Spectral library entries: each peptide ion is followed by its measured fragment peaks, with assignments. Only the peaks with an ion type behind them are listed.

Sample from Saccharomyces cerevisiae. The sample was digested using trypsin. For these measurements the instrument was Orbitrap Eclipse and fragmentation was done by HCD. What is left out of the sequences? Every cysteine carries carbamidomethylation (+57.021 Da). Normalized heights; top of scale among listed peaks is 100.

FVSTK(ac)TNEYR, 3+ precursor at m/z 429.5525
120.08: 100 [immonium F],
126.09: 64 [immonium K(ac)-NH3],
136.08: 9 [immonium Y],
143.12: 4 [immonium K(ac)],
158.09: 7 [y1-NH3],
161.09: 8 [internal ST-CO],
171.08: 5 [internal ST-H2O],
175.12: 25 [y1],
188.10: 3 [internal TN-CO],
189.09: 9 [internal ST],
216.10: 3 [internal TN],
219.15: 64 [a2],
247.14: 18 [b2],
254.15: 4 [internal TK(ac)-H2O],
272.16: 7 [internal TK(ac)],
316.17: 3 [b3-H2O],
321.16: 8 [y2-NH3],
334.18: 5 [b3],
338.18: 40 [y2],
341.18: 11 [internal STK(ac)-H2O],
345.14: 2 [internal TNE],
359.19: 4 [internal STK(ac)],
417.21: 4 [b4-H2O],
417.71: 3 [y6-H2O^2],
418.21: 2 [y6-NH3^2],
449.22: 10 [y3-H2O],
467.23: 20 [y3],
563.26: 2 [y4-H2O],
564.24: 11 [y4-NH3],
581.27: 34 [y4],
664.31: 5 [y5-H2O],
665.29: 10 [y5-NH3],
682.32: 47 [y5],
834.41: 7 [y6-H2O],
835.40: 10 [y6-NH3],
852.42: 17 [y6],
936.45: 2 [y7-NH3],
953.47: 3 [y7]
Assignment confidence: confident

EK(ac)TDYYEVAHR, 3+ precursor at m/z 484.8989
126.09: 100 [immonium K(ac)-NH3],
136.08: 76 [immonium Y],
143.12: 6 [immonium K(ac)],
158.09: 4 [y1-NH3],
175.12: 28 [y1],
282.15: 18 [b2-H2O],
312.18: 8 [y2],
383.19: 4 [b3-H2O],
383.22: 25 [y3],
482.28: 27 [y4],
498.22: 12 [b4-H2O],
593.32: 6 [y5-H2O],
611.33: 32 [y5],
679.30: 3 [b5],
774.39: 16 [y6],
937.45: 6 [y7]
Assignment confidence: confident

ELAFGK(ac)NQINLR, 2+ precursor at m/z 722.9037
126.09: 85 [immonium K(ac)-NH3],
175.12: 48 [y1],
215.14: 46 [a2],
243.13: 34 [b2],
314.17: 17 [b3],
375.20: 11 [internal FGK(ac)],
402.25: 27 [y3],
515.33: 24 [y4],
643.39: 17 [y5],
757.43: 56 [y6],
927.54: 20 [y7],
984.56: 100 [y8],
1131.63: 45 [y9],
1202.67: 33 [y10]
Assignment confidence: confident

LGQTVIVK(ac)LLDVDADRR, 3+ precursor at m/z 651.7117
171.11: 12 [b2],
175.12: 46 [y1],
299.17: 13 [b3],
331.22: 25 [y2],
382.21: 13 [b4-H2O],
621.84: 38 [y10^2],
671.38: 43 [y11^2],
727.92: 100 [y12^2],
731.38: 22 [y6],
777.45: 65 [y13^2],
827.98: 68 [y14^2],
828.48: 77 [y14^2+i],
883.50: 16 [y15-NH3^2],
912.01: 13 [y16-NH3^2],
920.52: 77 [y16^2]
Assignment confidence: confident

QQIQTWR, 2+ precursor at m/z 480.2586
101.07: 11 [a1],
112.09: 8 [immonium R-NH3],
158.09: 15 [y1-NH3],
159.09: 7 [immonium W],
175.12: 59 [y1],
214.16: 6 [internal QI-CO],
239.11: 33 [b2-H2O],
240.10: 31 [b2-NH3],
242.15: 12 [internal QI],
257.13: 11 [b2],
286.65: 7 [y4-H2O^2],
344.17: 9 [y2-NH3],
352.20: 10 [y5^2],
353.18: 9 [b3-NH3],
361.20: 24 [y2],
462.25: 65 [y3],
471.25: 100 [precursor-H2O^2],
572.30: 10 [y4-H2O],
573.28: 33 [y4-NH3],
590.31: 82 [y4],
686.36: 7 [y5-NH3],
703.39: 86 [y5],
814.42: 9 [y6-NH3],
831.45: 12 [y6]
Assignment confidence: confident